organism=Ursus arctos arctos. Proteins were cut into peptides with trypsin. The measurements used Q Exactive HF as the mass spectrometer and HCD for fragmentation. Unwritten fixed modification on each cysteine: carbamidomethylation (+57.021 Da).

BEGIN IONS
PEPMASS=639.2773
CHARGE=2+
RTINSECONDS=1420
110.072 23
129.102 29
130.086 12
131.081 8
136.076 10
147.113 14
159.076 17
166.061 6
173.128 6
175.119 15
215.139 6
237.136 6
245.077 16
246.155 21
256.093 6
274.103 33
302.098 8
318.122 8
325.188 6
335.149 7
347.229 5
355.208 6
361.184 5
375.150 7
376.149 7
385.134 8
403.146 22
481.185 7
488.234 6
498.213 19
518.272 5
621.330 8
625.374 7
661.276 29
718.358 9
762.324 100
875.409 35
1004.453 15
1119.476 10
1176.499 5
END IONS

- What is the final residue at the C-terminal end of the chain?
  Arginine (R).

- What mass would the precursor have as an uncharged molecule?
  That works out to 1276.540 Da: (m/z − 1.00728) × 2.

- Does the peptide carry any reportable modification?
  The answer is no.

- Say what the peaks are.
  175.119 (y1+), 335.149 (y2+), 498.213 (y3+), 661.276 (y4+), 762.324 (y5+), 875.409 (y6+), 1004.453 (y7+), 1119.476 (y8+), 1176.499 (y9+), 159.076 (b2+), 274.103 (b3+), 403.146 (b4+), 318.122 (y2-NH3+), 481.185 (y3-NH3+), 256.093 (b3-H2O+), 385.134 (b4-H2O+), 131.081 (a2+), 375.150 (a4+), 215.139 (int(IT)), 245.077 (int(DE)), 302.098 (int(GDE)), 136.076 (imm(Y))

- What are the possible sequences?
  {"TGDEITYYCR": "99%"}

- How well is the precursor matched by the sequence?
  By calculation the m/z is 639.2770, which means an error of +0.5 ppm.

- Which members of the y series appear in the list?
  y1, y2, y3, y4, y5, y6, y7, y8 and y9.